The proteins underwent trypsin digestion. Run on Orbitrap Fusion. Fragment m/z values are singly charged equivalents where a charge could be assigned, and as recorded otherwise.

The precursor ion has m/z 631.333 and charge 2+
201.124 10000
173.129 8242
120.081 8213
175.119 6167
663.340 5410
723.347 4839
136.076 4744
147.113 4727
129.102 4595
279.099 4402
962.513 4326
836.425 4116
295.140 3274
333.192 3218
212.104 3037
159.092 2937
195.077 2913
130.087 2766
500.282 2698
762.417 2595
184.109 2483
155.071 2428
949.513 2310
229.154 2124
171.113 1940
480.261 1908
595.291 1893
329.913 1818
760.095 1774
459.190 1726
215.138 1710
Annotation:
imm. F: 120.081
y5: 723.347
y1: 147.113
y1-H2O: 129.102
y6: 836.425
b3-H2O: 295.140
y2: 333.192
b2: 212.104
imm. W: 159.092
b2-NH3: 195.077
y1-NH3: 130.087
a2: 184.109
y7: 949.513
y3: 480.261
y4: 595.291
int(TL): 215.138
Putative peptide: NPTLIQDFWK
Reliability: 99%
Mods: none
Explained intensity: 48%
Bonds covered: 8 of 9
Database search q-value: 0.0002
Precursor neutral mass: 1260.651 Da